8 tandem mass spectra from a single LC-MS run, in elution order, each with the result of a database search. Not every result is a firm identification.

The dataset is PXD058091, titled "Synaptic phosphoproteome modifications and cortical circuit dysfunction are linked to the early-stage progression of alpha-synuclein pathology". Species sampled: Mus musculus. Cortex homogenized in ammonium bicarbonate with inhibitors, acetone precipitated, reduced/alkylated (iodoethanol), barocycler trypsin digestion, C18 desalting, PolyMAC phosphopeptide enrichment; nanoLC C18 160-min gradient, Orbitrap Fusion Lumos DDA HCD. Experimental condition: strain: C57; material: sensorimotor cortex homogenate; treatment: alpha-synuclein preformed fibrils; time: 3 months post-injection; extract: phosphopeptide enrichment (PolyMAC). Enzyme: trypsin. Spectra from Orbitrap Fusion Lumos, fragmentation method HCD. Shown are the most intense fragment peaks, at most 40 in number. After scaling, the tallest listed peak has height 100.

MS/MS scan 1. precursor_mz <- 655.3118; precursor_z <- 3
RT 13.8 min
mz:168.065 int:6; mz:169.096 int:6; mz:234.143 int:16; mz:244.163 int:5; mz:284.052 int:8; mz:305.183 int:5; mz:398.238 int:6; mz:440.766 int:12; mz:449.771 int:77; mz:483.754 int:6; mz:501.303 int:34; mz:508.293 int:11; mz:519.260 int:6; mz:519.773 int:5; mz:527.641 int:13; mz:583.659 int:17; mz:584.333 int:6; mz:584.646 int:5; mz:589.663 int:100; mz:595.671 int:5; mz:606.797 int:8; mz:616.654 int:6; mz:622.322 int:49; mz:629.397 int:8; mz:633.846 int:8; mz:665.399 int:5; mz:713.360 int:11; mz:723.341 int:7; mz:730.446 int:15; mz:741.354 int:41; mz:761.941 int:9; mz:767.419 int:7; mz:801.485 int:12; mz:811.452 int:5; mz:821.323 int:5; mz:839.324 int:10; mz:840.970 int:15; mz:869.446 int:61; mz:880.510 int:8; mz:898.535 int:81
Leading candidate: not identified
Neutral mass: 1962.914 Da

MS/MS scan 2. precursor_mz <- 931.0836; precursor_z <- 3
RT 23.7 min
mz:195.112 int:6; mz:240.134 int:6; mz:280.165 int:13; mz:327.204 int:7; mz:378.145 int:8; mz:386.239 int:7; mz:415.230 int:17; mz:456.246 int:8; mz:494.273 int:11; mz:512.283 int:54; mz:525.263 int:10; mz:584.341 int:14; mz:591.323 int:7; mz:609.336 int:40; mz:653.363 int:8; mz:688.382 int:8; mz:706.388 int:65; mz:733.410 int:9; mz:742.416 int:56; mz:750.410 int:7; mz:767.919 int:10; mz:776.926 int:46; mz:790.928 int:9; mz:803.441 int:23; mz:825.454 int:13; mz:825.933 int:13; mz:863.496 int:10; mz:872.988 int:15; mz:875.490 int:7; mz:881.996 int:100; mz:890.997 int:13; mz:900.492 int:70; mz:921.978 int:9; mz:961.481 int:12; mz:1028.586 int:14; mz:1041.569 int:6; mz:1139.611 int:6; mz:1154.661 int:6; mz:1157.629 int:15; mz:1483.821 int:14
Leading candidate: unknown
Neutral mass: 2790.229 Da

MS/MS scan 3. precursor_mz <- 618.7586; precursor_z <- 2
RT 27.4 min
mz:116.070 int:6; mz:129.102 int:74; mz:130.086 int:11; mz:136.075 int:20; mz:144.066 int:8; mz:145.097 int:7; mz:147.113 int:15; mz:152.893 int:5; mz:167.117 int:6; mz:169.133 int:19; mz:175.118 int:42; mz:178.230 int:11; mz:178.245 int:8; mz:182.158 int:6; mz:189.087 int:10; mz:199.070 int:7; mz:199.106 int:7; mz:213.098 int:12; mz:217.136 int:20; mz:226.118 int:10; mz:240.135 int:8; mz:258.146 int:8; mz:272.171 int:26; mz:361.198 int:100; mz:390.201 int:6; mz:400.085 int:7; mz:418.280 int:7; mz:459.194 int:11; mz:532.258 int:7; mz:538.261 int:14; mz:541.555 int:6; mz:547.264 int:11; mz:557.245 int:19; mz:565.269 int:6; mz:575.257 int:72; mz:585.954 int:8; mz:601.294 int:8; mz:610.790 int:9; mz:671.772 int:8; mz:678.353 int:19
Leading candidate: unassigned
Neutral mass: 1235.503 Da

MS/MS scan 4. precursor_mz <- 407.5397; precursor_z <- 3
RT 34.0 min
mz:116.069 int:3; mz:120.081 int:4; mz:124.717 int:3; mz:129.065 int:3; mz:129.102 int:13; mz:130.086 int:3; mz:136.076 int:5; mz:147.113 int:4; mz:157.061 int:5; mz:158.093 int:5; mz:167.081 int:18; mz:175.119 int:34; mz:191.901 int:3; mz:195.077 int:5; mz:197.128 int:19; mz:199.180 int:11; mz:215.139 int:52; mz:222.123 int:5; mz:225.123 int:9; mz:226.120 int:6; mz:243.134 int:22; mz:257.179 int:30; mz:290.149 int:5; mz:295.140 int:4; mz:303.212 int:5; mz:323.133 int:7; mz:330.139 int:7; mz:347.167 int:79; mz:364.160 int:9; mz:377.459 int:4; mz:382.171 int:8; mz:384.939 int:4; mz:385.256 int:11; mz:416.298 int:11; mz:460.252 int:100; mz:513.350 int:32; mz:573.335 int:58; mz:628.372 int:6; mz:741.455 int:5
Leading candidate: SS[Phospho]PQLDPLRK, 0.70; alternatively S[Phospho]SPQLDPLRK, 0.30
Protein match: Protein LSM14 homolog A (Lsm14a, Q8K2F8)
Protein's organism: Mus musculus
Neutral mass: 1219.597 Da
Annotation for the first candidate:
  129.102 y1-H2O
  130.086 y1-NH3
  147.113 y1
  157.061 b2-H3PO4
  257.179 y4++
  303.212 y2
  382.171 b4-H3PO4
  416.298 y3
  513.350 y4
  628.372 y5
  741.455 y6

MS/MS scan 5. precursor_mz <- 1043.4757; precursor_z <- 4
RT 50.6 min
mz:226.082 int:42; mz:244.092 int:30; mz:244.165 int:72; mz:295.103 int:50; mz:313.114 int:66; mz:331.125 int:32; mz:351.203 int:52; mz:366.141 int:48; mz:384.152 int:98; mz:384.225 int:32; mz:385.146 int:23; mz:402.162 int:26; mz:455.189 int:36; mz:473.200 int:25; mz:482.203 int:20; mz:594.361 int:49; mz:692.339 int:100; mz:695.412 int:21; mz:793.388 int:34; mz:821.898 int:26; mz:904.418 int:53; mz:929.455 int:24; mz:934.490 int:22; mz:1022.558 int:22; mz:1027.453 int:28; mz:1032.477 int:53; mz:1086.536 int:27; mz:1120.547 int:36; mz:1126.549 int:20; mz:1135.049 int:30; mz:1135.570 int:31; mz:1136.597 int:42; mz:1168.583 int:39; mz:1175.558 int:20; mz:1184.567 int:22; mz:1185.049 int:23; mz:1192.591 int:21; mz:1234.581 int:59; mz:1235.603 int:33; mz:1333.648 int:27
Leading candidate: unassigned
Neutral mass: 4169.874 Da

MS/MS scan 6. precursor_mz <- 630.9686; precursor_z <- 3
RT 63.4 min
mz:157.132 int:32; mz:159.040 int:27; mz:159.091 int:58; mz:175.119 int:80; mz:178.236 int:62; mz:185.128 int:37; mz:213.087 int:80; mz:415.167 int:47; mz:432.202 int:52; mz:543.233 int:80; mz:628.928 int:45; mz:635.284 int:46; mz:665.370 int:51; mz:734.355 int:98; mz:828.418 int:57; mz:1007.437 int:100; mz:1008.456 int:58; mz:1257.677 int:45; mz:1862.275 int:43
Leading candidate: not identified
Neutral mass: 1889.884 Da

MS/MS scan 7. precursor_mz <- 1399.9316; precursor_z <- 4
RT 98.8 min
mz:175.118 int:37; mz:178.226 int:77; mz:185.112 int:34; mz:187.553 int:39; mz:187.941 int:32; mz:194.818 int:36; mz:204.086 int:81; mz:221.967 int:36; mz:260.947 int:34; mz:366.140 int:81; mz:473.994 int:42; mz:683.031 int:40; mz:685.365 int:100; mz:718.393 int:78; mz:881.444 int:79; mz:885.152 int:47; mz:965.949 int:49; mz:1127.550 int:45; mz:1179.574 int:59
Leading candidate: no confident match
Neutral mass: 5595.697 Da

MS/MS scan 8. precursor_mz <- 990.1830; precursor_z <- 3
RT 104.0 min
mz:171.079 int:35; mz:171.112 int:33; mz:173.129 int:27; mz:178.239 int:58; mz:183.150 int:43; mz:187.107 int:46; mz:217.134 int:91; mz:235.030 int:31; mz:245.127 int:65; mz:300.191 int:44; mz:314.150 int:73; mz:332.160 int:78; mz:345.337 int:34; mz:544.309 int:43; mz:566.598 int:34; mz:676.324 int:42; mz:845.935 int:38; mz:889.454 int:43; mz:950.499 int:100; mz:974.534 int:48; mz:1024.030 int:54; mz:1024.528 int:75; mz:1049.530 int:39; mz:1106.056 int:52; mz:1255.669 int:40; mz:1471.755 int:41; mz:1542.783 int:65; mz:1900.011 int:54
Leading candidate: no confident match
Neutral mass: 2967.527 Da